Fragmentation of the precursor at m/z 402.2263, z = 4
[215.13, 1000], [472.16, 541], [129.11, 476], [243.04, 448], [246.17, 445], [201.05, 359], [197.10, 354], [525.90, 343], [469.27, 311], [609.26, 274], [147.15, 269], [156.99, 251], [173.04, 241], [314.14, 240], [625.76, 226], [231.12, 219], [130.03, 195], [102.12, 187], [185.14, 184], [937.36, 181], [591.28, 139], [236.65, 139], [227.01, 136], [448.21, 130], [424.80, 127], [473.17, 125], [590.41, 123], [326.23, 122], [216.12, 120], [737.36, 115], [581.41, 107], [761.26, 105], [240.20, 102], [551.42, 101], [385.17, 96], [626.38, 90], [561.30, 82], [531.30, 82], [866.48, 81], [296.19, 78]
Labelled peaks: a2+ = 215.13, y4+ = 472.16, y1-H2O+ = 129.11, b2+ = 243.04, y2+ = 246.17, y9++ = 525.90, y8++ = 469.27, y5+ = 609.26, y1+ = 147.15, y11++ = 625.76, y8+ = 937.36, y5-H2O+ = 591.28, y4++ = 236.65, y7-H2O++ = 424.80, y4+ iso1 = 473.17, y10++ = 590.41, y6+ = 737.36, y10-H2O++ = 581.41, y7+ = 866.48, y5-H2O++ = 296.19
Rank 1: LEIAELAEKHPEVK, secure
PTMs: none | Calculated monoisotopic mass: 1604.8774 Da | Matched intensity: 62% | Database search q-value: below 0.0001 | Observed mass: 1604.876 Da | Order taken from the database: L1-E2, P11-E12

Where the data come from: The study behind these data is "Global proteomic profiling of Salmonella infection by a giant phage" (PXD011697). The specimen is from Salmonella phage SPN3US. Sample conditions: material: cells; medium: M9CA medium with glucose. The digest was prepared with trypsin. These spectra were measured on Orbitrap Fusion Lumos. Fragment masses are of low resolution, good to about 0.5 m/z.